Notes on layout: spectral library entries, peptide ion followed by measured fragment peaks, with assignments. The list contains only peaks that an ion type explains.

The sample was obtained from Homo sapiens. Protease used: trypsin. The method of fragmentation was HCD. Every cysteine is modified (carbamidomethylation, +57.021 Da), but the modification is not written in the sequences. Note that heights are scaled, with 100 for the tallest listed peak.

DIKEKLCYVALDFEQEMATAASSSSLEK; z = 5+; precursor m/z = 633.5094
	120.081|100% (imm(F))
	201.124|46% (a2)
	129.103|39% (y1-H2O)
	737.368|39% (y7)
	724.878|34% (b12 2+)
	102.056|34% (imm(E))
	650.337|24% (y6)
	808.405|21% (y8)
	563.305|20% (y5)
	104.053|16% (imm(M))
	240.098|16% (int(EQ-H2O))
	136.076|15% (imm(Y))
	258.109|15% (int(EQ))
	610.822|14% (b10 2+)
	101.072|14% (imm(Q))
	229.119|14% (b2)
	879.441|13% (y9)
	147.113|13% (y1)
	258.146|12% (y2-H2O)
	476.273|12% (y4)
	276.156|10% (y2)
	277.119|9% (int(FE))
	235.108|9% (int(DF-CO))
	173.093|9% (int(AT))
	145.097|8% (int(AT-CO))
	130.087|8% (y1-NH3)
	980.494|8% (y10)
	147.077|7% (int(SS-CO))
	155.082|7% (int(AT-H2O))
	157.134|7% (int(AL-CO))
	1051.530|7% (y11)
	389.241|7% (y3)
	667.365|7% (b11 2+)
	790.397|6% (y8-H2O)
	300.156|6% (int(ALD))
	235.144|6% (int(YV-CO))
	175.072|6% (int(SS))
	1220.633|6% (b10)
	233.096|5% (int(EM-CO))
	185.129|5% (int(AL))
	389.151|5% (int(QEM))
	798.404|5% (b13 2+)
	575.307|5% (b9 2+)
	230.114|5% (int(AAS))
	143.118|5% (int(VA-CO))
	212.104|5% (int(AAS-H2O))
	423.169|5% (int(CYV))
	862.935|5% (b14 2+)
	861.434|4% (y9-H2O)
	171.113|4% (int(VA))
	226.119|4% (int(ATA-H2O))
	719.362|4% (y7-H2O)
	1149.605|4% (b9)
	215.140|4% (int(LE-CO))
	1050.526|4% (b8)
	263.104|4% (int(DF))
	261.091|4% (int(EM))
	727.441|3% (b6)
	274.124|3% (int(LC))
	249.124|3% (int(FE-CO))
	263.139|3% (int(YV))
	243.135|3% (int(LE))
	157.061|3% (int(SS-H2O))
	887.464|3% (b7)
	244.130|3% (int(ATA))
Estimated confidence: secure, 99%

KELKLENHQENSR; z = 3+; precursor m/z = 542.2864
	536.609|100% (precursor-NH3 3+)
	684.354|74% (y11 2+)
	633.297|50% (y5)
	748.877|47% (y12 2+)
	505.235|39% (y4)
	627.812|35% (y10 2+)
	563.764|30% (y9 2+)
	175.119|29% (y1)
	740.370|29% (y12-NH3 2+)
	240.134|23% (b2-H2O)
	739.869|21% (y12-H2O 2+)
	376.194|19% (y3)
	385.681|18% (y6 2+)
	770.354|17% (y6)
	1126.515|17% (y9)
	884.397|17% (y7)
	619.306|16% (y10-NH3 2+)
	1013.435|14% (y8)
	675.840|14% (y11-NH3 2+)
	371.231|11% (b3)
	555.255|11% (y9-NH3 2+)
	241.119|11% (b2-NH3)
	496.781|10% (b8 2+)
	442.704|9% (y7 2+)
	258.145|8% (b2)
	616.274|8% (y5-NH3)
	507.221|6% (y8 2+)
	434.189|4% (y7-NH3 2+)
	242.186|4% (int(LK))
	498.716|3% (y8-NH3 2+)
	615.291|3% (y5-H2O)
	262.152|3% (y2)
	992.544|3% (b8)
	353.221|3% (b3-H2O)
	308.147|3% (y5-H2O 2+)
Estimated confidence: secure, 99%

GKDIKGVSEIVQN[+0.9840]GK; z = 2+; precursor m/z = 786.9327
	1031.536|100% (y10)
	204.134|91% (y2)
	129.102|88% (y1-H2O)
	319.161|80% (y3)
	301.150|79% (b3)
	414.235|63% (b4)
	1159.632|45% (y11)
	186.124|42% (b2)
	386.240|34% (a4)
	447.219|34% (y4)
	875.447|33% (y8)
	430.194|32% (y4-NH3)
	778.432|31% (precursor-H2O 2+ iso1)
	1126.648|29% (b11)
	542.330|28% (b5)
	777.929|28% (precursor-H2O 2+)
	546.287|28% (y5)
	1369.727|27% (b13)
	1254.703|27% (b12)
	698.419|26% (b7)
	283.140|24% (b3-H2O)
	1027.579|22% (b10)
	147.113|20% (y1)
	1272.718|17% (y12)
	659.371|16% (y6)
	694.374|15% (y13 2+)
	636.860|14% (y12 2+)
	130.086|13% (y1-NH3)
	914.498|13% (b9)
	1013.529|12% (y10-H2O)
	974.516|11% (y9)
	396.225|10% (b4-H2O)
	956.506|9% (y9-H2O)
	169.098|9% (b2-NH3)
	580.321|9% (y11 2+)
	599.352|8% (b6)
	242.187|8% (int(IK))
	1014.515|8% (y10-NH3)
	217.083|6% (int(SE))
	1387.743|6% (y13)
	273.156|6% (a3)
	330.166|6% (int(SEI))
	301.115|5% (int(QN[+0.9840]G))
	373.173|3% (int(GVSE))
	397.212|3% (b4-NH3)
	228.135|3% (int(VQ))
	1352.706|3% (b13-NH3)
	357.214|3% (int(KDI))
Estimated confidence: secure, 99%